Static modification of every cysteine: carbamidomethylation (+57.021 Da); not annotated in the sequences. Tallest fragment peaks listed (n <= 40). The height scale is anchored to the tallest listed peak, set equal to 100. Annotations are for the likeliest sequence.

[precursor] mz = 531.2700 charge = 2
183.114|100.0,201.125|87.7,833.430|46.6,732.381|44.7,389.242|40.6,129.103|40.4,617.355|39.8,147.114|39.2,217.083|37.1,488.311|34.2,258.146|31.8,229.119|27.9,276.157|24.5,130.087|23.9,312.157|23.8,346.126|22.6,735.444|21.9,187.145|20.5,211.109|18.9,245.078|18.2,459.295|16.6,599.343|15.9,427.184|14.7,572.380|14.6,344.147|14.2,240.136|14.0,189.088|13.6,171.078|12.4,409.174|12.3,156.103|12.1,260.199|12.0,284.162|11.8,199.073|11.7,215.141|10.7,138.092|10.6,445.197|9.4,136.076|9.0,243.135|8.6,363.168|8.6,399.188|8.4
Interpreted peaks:
y1 +K 147.11
y2 +E 276.16
y3 +L 389.24
y4 +V 488.31
y5 +E 617.36
y6 +D 732.38
y7 +T 833.43
b2 +EV 229.12
b4 +TD 445.20
y1-H2O 129.10
y1-NH3 130.09
y2-H2O 258.15
y5-H2O 599.34
b2-H2O 211.11
b3-H2O 312.16
b4-H2O 427.18
a2 201.13
internal-TD-CO 189.09
internal-TD-H2O 199.07
internal-LE-CO 215.14
internal-TD 217.08
internal-LE 243.14
internal-DE 245.08
internal-DEV 344.15
internal-TDE 346.13
Shortlist:
#1 EVTDEVLEK (high, 90%)
PTMs: none | Monoisotopic mass: 1060.5288 Da | Matched intensity: 71% | Backbone bonds with an ion: 7 of 8 | Neutral mass: 1060.525 Da | Order not fixed by the main ion series: E1-V2

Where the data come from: Organism(s): Homo sapiens. The fragmentation method was HCD.